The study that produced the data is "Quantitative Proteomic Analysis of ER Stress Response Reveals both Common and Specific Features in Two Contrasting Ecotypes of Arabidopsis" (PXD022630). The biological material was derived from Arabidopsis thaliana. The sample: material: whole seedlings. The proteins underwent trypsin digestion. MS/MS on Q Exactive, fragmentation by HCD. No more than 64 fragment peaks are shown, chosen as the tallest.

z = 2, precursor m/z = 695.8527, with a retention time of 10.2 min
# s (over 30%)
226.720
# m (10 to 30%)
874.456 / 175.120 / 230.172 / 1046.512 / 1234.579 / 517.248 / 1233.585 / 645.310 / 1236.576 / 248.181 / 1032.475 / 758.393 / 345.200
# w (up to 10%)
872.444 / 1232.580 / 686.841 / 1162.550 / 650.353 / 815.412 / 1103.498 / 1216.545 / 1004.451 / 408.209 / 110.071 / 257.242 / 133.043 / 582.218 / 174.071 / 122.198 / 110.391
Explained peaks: 133.04 = immonium C(cam) | 175.12 = y1 | 230.17 = cleaved tag | 345.20 = b1 | 517.25 = b3 | 645.31 = b4 | 686.84 = prec-H2O++ | 758.39 = b5 | 815.41 = b6 | 872.44 = b7 | 874.46 = y8 | 1032.48 = b8 | 1046.51 = y10 | 1103.50 = b9
Proposed sequence: [TMT6plex]-DGDQLGGC[Carbamidomethyl]AIR (0.90)
Calculated mass: 1389.6874 Da
Intensity explained: 47%
Backbone bonds with an ion: 9 of 10
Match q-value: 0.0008
Order not fixed by the main ion series: G2-D3